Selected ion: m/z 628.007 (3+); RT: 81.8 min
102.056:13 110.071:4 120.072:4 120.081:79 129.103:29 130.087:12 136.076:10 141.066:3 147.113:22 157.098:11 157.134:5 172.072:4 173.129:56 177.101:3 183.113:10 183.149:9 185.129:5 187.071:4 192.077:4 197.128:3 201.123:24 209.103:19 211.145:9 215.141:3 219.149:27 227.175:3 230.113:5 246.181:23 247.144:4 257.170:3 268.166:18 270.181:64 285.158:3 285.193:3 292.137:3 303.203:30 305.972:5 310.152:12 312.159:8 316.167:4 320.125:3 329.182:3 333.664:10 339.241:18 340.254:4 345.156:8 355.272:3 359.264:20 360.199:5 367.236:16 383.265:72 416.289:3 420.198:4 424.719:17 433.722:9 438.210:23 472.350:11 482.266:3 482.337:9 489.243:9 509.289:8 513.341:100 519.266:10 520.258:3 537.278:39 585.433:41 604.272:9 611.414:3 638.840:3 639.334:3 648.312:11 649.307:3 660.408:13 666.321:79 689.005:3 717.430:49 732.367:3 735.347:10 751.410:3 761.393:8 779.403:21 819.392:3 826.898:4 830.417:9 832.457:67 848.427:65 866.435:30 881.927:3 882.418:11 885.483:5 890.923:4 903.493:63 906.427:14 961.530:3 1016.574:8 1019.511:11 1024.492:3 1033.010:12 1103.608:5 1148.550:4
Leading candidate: AHTQVEISLADGFPLGVK [high]
Modifications: none
Chemical formula: C85H136N22O26
Calculated monoisotopic mass: 1880.9996 Da
Matched intensity: 73%
Cleavages seen: 16 of 17
Measured neutral mass: 1880.999 Da
Ions assigned:
| m/z | ion |
|---|---|
| 102.056 | immonium E |
| 110.071 | immonium H |
| 120.081 | immonium F |
| 129.103 | y1-18 |
| 130.087 | y1-17 |
| 147.113 | y1 |
| 157.098 | GV internal |
| 157.134 | LA-28 internal |
| 173.129 | IS-28 internal |
| 183.113 | IS-18 internal |
| 183.149 | PL-28 internal |
| 185.129 | LA internal |
| 187.071 | AD internal |
| 201.123 | IS internal |
| 209.103 | b2 |
| 211.145 | PL internal |
| 230.113 | TQ internal |
| 246.181 | y2 |
| 268.166 | PLG internal |
| 270.181 | LGV internal |
| 285.193 | y3-18 |
| 292.137 | b3-18 |
| 303.203 | y3 |
| 310.152 | b3 |
| 320.125 | DGF internal |
| 329.182 | TQV internal |
| 333.664 | b6^2 |
| 367.236 | PLGV internal |
| 416.289 | y4 |
| 420.198 | b4-18 |
| 424.719 | b8-18^2 |
| 433.722 | b8^2 |
| 438.210 | b4 |
| 513.341 | y5 |
| 519.266 | b5-18 |
| 537.278 | b5 |
| 648.312 | b6-18 |
| 660.408 | y6 |
| 666.321 | b6 |
| 717.430 | y7 |
| 751.410 | a7 |
| 761.393 | b7-18 |
| 779.403 | b7 |
| 832.457 | y8 |
| 848.427 | b8-18 |
| 866.435 | b8 |
| 885.483 | y9-18 |
| 903.493 | y9 |
| 1016.574 | y10 |
| 1103.608 | y11 |
| 1148.550 | b11-17 |

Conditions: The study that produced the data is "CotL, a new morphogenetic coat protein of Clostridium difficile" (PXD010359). The specimen is from Clostridioides difficile 630. Conditions of this sample: strain: 630; material: spores; extract: total spore proteins, urea 8 M. The sample was digested using trypsin. Setup: Q Exactive HF, HCD.